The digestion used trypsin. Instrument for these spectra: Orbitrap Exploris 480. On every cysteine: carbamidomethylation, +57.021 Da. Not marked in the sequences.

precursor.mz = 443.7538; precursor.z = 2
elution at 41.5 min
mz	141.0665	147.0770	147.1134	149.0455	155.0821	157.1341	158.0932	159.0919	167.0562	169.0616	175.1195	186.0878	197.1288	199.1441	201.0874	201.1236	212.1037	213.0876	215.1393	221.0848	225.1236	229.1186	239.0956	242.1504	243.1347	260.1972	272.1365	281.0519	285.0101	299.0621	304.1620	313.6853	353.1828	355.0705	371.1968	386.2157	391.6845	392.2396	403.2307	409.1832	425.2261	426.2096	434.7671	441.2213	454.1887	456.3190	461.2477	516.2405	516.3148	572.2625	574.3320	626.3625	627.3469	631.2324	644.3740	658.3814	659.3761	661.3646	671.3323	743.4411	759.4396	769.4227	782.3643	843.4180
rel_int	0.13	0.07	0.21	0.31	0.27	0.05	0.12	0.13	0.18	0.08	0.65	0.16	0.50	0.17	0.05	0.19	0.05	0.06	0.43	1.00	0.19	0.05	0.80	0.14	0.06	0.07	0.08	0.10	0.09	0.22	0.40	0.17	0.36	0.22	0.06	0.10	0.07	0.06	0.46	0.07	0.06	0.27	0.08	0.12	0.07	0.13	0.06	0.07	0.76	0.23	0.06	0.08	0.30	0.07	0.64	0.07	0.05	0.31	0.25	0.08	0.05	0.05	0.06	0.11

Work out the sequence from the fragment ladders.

The neutral mass is 885.493 Da for the 2+ precursor at m/z 443.7538.

y ions read from the C-terminal end; the starting point is water plus a proton (19.018):
y1 175.1195: +156.1017 = R
y2 304.1620: +129.0425 = E
y3 403.2307: +99.0687 = V
y4 516.3148: +113.0841 = L/I
y5 644.3740: +128.0592 = Q
End of the y ladder to MH+: 242.13 = a gap consistent with E + L/I, or K + N

b ladder as read from the N-terminus, with a proton (1.007) as the base:
b2 243.1347: +242.1274 = a gap consistent with E + L/I, or K + N
b3 371.1968: +128.0621 = Q

Sequence with mass gaps: [242.1274]QLVER. L is written for L/I.

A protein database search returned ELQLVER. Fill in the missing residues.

EL weighs 242.127, for the gap of 242.1274.
The whole peptide comes to 885.492 Da, against 885.493 measured.

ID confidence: firm
Assignments:
175.12: y1 +R
304.16: y2 +E
403.23: y3 +V
516.31: y4 +L
644.37: y5 +Q
243.13: b2 +EL
371.20: b3 +Q
158.09: y1-NH3
626.36: y5-H2O
627.35: y5-NH3
313.69: y5-H2O 2+
225.12: b2-H2O
353.18: b3-H2O
215.14: a2